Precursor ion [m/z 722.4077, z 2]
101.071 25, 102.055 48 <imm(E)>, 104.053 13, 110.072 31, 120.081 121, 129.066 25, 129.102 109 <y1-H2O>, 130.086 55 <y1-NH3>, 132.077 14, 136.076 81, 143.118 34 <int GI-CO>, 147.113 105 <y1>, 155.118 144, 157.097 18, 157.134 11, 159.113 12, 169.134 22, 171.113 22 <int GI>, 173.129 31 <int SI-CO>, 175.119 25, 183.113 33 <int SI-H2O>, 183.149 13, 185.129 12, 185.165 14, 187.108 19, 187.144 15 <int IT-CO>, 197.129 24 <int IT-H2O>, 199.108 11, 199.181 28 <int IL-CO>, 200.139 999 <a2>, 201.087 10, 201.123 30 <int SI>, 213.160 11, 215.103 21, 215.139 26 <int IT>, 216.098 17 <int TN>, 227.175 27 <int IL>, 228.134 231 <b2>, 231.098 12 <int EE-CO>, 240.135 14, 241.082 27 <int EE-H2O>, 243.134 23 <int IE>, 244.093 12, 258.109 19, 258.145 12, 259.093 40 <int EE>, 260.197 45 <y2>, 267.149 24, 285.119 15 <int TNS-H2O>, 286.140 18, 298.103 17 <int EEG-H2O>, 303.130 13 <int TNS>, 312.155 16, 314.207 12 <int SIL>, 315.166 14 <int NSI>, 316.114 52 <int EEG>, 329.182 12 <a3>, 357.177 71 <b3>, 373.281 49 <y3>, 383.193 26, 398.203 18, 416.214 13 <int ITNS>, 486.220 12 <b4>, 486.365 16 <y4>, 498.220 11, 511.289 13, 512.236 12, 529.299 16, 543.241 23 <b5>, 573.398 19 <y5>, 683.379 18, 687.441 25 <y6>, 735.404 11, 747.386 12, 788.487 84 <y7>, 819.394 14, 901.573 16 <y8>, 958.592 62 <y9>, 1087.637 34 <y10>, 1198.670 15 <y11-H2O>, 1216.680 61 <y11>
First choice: [+57.0215]-GIEEGITNSILIK, probability 70%
Measured neutral mass: 1442.801 Da

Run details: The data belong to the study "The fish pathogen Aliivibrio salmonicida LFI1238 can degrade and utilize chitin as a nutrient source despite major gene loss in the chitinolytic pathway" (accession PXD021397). Sample organism: Aliivibrio salmonicida LFI1238. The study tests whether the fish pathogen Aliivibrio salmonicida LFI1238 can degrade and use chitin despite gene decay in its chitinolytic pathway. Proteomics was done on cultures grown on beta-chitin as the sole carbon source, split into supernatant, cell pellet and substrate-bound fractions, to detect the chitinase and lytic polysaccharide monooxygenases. The proteins had been digested by trypsin. Spectra from Q Exactive, fragmentation method HCD.